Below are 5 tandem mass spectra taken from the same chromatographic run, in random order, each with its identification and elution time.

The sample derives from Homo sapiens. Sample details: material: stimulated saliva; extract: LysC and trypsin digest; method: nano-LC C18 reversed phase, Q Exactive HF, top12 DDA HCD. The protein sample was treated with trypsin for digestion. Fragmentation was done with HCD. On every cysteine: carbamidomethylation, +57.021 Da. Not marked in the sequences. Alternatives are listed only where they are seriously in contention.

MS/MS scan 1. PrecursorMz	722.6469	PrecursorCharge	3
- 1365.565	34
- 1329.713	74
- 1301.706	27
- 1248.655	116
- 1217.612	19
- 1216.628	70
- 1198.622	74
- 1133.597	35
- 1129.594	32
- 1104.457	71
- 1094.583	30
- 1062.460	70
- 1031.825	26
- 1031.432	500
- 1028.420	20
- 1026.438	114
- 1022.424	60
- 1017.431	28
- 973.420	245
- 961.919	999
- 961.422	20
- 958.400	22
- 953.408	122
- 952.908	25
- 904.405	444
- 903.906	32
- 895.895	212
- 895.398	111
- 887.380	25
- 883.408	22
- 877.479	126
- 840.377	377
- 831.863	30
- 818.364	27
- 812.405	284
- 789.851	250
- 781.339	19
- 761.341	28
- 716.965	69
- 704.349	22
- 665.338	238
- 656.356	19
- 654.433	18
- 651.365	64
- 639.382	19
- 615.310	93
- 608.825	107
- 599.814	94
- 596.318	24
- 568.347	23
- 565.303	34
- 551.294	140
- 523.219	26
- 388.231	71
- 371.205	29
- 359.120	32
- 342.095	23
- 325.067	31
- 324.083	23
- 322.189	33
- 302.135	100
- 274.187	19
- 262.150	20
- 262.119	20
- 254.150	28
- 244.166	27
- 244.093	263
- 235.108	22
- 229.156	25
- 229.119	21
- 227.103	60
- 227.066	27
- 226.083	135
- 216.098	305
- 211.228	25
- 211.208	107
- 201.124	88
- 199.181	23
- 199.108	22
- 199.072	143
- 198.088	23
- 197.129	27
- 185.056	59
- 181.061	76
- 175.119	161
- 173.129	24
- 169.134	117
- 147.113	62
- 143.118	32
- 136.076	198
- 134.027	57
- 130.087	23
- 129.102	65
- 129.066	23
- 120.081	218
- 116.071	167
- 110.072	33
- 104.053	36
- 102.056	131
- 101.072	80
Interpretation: NEDQTGRFNMCFN[+0.9840]YNVR
Confidence: probable, 95%
Could also be: NEDQTGRFN[+0.9840]MCFNYNVR (unlikely, 5%)
Too few site-determining ions to place the modification firmly.
Fragment matches (top candidate):
961.919	y15(2+)
904.405	y14(2+)
840.377	y13(2+)
216.098	a2
244.093	b2
789.851	y12(2+)
973.420	y7
120.081	imm. F
895.895	y14-NH3(2+)
136.076	imm. Y
175.119	y1
551.294	y4
226.083	b2-H2O
102.056	imm. E
953.408	y15-NH3(2+)
1026.438	y16(2+)
895.398	y14-H2O(2+)
101.072	imm. Q
388.231	y3
1104.457	y8
1062.460	b9
716.965	p-NH3(3+)
104.053	imm. M
1365.565	y10
359.120	b3
831.863	y13-NH3(2+)
371.205	y3-NH3
761.341	y11(2+)
1017.431	y16-H2O(2+)
227.066	b2-NH3
523.219	b9-NH3(2+)
952.908	y15-H2O(2+)
342.095	b3-NH3
262.119	internal-FN
274.187	y2
781.339	y12-NH3(2+)
RT (min): 109.5

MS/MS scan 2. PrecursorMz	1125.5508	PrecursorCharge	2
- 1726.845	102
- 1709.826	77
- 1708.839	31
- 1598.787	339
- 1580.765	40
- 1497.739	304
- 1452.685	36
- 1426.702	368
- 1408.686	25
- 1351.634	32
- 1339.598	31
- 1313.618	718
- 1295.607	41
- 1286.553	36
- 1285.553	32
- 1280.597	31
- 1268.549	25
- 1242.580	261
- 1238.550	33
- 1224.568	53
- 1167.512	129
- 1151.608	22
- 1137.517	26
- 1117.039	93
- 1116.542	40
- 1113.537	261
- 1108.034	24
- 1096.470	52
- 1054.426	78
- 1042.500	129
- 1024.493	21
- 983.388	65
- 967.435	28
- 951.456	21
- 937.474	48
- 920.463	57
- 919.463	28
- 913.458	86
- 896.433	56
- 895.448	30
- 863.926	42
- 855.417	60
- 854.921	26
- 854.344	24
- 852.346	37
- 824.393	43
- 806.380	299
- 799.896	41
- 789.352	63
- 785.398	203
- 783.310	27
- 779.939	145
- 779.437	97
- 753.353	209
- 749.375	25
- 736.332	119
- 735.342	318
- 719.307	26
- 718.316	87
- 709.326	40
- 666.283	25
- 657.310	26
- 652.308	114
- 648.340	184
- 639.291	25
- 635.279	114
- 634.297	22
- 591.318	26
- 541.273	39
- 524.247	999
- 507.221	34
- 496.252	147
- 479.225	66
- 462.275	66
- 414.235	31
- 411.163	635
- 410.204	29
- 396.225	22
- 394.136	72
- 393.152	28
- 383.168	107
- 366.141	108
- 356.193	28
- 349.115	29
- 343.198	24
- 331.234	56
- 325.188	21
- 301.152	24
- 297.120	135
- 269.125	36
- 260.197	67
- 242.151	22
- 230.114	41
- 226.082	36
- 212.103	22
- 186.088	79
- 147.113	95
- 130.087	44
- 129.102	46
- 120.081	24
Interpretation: [-17.0265]-QNANLQTAIAEAEQHGEMALK
Confidence: confident, 99%
Could also be: none
Fragment matches:
524.247	b5
1313.618	y12
411.163	b4
1426.702	y13
1598.787	y15
735.342	b7-H2O
1497.739	y14
806.380	b8-H2O
1113.537	y10
1242.580	y11
753.353	b7
785.398	y7
648.340	y6
496.252	a5
297.120	b3
1042.500	y9
736.332	b7-NH3
652.308	b6
635.279	b6-NH3
383.168	a4
1726.845	y16
147.113	y1
1117.039	p-NH3(2+)
913.458	y8
186.088	internal-NA
1709.826	y16-NH3
394.136	b4-NH3
260.197	y2
462.275	y4
855.417	y16-NH3(2+)
920.463	y17(2+)
896.433	y8-NH3
331.234	y3
1224.568	y11-H2O
937.474	b9
129.102	y1-H2O
130.087	y1-NH3
824.393	b8
863.926	y16(2+)
230.114	internal-QT
1295.607	y12-H2O
799.896	y15(2+)
1580.765	y15-H2O
1116.542	p-H2O(2+)
269.125	a3
226.082	b2
507.221	b5-NH3
414.235	internal-LQTA
1708.839	y16-H2O
895.448	y8-H2O
919.463	b9-H2O
356.193	internal-NLQ
393.152	b4-H2O
591.318	y5
854.921	y16-H2O(2+)
657.310	y12(2+)
1408.686	y13-H2O
749.375	y14(2+)
343.198	internal-LQT
301.152	internal-QTA
242.151	internal-LQ
212.103	internal-QT-H2O
634.297	b6-H2O
1024.493	y9-H2O
325.188	internal-LQT-H2O
RT (min): 136.2

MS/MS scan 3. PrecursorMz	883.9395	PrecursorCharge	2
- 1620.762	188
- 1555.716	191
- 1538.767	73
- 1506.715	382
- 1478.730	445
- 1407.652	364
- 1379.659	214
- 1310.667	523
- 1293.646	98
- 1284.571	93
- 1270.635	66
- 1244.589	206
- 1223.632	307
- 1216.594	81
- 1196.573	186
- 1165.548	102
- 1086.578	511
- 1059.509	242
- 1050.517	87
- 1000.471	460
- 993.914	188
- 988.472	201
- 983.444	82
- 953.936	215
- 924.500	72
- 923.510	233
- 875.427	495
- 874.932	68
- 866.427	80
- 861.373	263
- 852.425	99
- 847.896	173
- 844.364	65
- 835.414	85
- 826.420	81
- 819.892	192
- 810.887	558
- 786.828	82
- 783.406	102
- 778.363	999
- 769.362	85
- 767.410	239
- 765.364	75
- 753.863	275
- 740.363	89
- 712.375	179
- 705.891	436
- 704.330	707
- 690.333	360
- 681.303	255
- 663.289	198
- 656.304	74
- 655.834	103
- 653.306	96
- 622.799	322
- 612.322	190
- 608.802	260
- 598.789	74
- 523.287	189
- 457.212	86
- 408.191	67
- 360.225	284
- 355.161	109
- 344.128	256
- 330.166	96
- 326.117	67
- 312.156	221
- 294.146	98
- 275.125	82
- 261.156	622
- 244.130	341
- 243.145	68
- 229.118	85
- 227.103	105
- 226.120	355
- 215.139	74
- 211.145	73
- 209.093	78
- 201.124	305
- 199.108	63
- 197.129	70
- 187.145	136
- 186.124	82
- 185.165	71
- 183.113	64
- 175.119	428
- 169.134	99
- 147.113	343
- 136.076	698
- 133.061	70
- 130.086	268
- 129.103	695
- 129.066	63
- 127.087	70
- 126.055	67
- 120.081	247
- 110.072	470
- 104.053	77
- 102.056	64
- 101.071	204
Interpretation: [-17.0265]-QTMLSHYRPFYVNK
Confidence: confident, 99%
Could also be: none
Fragment matches:
704.330	b11(2+)
136.076	imm. Y
129.103	y1-H2O
261.156	y2
810.887	b13(2+)
1310.667	y10
1086.578	y8
875.427	p-NH3(2+)
110.072	imm. H
1000.471	b8
1478.730	a12
1506.715	b12
1407.652	b11
147.113	y1
244.130	y2-NH3
622.799	b10(2+)
1223.632	y9
201.124	internal-LS
360.225	y3
753.863	b12(2+)
130.086	y1-NH3
344.128	b3
681.303	b6
120.081	imm. F
767.410	y6
923.510	y7
1379.659	a11
1244.589	b10
101.071	imm. Q
663.289	b6-H2O
612.322	y9(2+)
523.287	y4
1620.762	b13
712.375	y11(2+)
655.834	y10(2+)
1293.646	y10-NH3
653.306	a6
457.212	b4
983.444	b8-NH3
1216.594	a10
104.053	imm. M
243.145	y2-H2O
874.932	p-H2O(2+)
326.117	b3-H2O
408.191	internal-PFY
844.364	b7
183.113	internal-LS-H2O
RT (min): 111.5

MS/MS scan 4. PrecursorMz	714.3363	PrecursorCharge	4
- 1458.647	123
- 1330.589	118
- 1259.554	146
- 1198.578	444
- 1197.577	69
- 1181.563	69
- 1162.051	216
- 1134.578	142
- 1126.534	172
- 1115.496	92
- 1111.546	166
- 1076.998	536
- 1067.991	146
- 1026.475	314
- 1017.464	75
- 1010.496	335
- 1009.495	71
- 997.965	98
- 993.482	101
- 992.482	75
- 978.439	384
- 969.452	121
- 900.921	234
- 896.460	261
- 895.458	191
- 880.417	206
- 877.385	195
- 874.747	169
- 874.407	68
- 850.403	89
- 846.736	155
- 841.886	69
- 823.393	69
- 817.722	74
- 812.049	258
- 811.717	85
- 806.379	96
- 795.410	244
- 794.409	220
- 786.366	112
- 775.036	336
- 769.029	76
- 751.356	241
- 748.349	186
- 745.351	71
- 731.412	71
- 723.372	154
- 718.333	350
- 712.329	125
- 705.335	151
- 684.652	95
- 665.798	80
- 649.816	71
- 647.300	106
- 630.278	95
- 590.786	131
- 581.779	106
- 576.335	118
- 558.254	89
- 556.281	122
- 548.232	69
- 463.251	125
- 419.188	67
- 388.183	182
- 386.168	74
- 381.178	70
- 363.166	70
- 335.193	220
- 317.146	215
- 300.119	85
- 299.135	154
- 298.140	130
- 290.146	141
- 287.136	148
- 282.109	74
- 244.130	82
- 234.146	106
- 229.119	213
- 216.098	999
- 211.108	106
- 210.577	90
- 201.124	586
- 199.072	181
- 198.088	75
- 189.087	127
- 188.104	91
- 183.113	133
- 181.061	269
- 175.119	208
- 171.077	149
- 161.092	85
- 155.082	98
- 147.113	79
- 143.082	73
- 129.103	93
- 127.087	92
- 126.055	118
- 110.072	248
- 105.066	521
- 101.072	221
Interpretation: SQTSQAVTGGHTQIQAGSHTETVEQ[+0.9840]DR
Confidence: confident, 99%
Could also be: none
Fragment matches:
216.098	b2
201.124	internal-VT
1076.998	y20(2+)
978.439	y8
718.333	y20(3+)
775.036	y22(3+)
1026.475	y19(2+)
110.072	imm. H
751.356	y21(3+)
900.921	y16(2+)
101.072	imm. Q
1162.051	y22(2+)
317.146	b3
229.119	internal-VE
175.119	y1
880.417	y25(3+)
877.385	y7
748.349	y6
388.183	internal-TSQA
199.072	b2-NH3
1126.534	y21(2+)
846.736	y24(3+)
299.135	b3-H2O
171.077	internal-TS-H2O
287.136	internal-SQA
1067.991	y20-H2O(2+)
1259.554	y11
290.146	y2
183.113	internal-VT-H2O
189.087	internal-TS
1458.647	y13
969.452	y17(2+)
1330.589	y12
786.366	y14(2+)
647.300	y5
211.108	internal-VE-H2O
997.965	y18(2+)
684.652	y19(3+)
630.278	y11(2+)
1115.496	y9
188.104	a2
850.403	y15(2+)
558.254	y9(2+)
161.092	internal-TS-CO
300.119	b3-NH3
665.798	y12(2+)
1017.464	y19-H2O(2+)
198.088	b2-H2O
817.722	y23(3+)
386.168	b4-H2O
548.232	y4
841.886	y15-NH3(2+)
419.188	y3
RT (min): 52.5

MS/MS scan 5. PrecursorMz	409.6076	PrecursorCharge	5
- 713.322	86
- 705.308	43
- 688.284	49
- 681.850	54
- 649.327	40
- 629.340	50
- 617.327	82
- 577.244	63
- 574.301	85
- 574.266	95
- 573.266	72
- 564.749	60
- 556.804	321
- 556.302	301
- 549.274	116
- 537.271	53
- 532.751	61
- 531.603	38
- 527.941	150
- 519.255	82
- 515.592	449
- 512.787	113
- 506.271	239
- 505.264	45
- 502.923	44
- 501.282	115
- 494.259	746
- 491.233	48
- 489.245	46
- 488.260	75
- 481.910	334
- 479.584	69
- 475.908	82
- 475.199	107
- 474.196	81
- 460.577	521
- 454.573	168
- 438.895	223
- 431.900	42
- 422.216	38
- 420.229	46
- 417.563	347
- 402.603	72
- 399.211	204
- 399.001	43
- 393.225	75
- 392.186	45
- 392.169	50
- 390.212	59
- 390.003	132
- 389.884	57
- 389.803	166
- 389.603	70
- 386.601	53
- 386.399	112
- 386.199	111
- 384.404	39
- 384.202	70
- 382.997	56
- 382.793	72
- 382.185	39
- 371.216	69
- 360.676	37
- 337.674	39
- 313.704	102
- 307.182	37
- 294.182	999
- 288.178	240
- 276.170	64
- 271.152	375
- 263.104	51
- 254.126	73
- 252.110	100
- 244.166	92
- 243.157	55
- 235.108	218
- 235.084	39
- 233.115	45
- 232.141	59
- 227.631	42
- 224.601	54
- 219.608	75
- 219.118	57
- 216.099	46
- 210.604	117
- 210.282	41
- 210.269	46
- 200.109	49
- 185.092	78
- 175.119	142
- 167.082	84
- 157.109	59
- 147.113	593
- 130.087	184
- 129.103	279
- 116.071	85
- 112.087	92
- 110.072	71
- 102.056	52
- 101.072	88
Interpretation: RNQTTEM[+15.9949]RPERQPQTR
Confidence: confident, 99%
Could also be: none
Fragment matches:
515.592	y12(3+)
271.152	b2
481.910	y11(3+)
506.271	y8(2+)
438.895	y10(3+)
399.211	b3
175.119	y1
549.274	y13(3+)
501.282	y4
112.087	imm. R-NH3
101.072	imm. Q
713.322	b6-NH3
393.225	y6(2+)
254.126	b2-NH3
371.216	a3
276.170	y2
157.109	y1-H2O
389.884	y9(3+)
243.157	a2
102.056	imm. E
629.340	y5
200.109	b3(2+)
649.327	y10-NH3(2+)
382.185	b3-NH3
RT (min): 15.7